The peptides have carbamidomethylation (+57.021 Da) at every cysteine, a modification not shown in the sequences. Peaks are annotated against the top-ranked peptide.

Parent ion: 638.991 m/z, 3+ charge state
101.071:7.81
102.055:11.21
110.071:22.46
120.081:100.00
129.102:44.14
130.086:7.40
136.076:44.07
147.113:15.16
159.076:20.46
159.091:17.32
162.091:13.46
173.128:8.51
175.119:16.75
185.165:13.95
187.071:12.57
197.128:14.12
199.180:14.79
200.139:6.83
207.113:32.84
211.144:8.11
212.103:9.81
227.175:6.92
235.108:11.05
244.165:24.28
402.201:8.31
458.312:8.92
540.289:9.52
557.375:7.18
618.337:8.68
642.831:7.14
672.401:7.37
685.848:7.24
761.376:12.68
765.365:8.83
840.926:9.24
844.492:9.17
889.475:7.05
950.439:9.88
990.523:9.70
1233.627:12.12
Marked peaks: 147.113 -> y1, 244.165 -> y2, 765.365 -> y6, 950.439 -> y8, 1233.627 -> y11, 685.848 -> y12(2+), 840.926 -> y15(2+), 235.108 -> b2, 129.102 -> y1-H2O, 130.086 -> y1-NH3, 207.113 -> a2, 199.180 -> internal LI-CO, 212.103 -> internal PN, 227.175 -> internal LI, 618.337 -> internal PNVHGL, 101.071 -> imm(Q), 102.055 -> imm(E), 110.071 -> imm(H), 120.081 -> imm(F)
Possible identities: {"FSPNVHGLIGQFMNEPK": "90%"}
PTMs: none | Formula: C87H131N23O24S | Bonds covered: 7 of 16 | Neutral mass: 1913.951 Da

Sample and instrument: Proteins were subjected to digestion with trypsin. MS instrument: Q Exactive HF-X.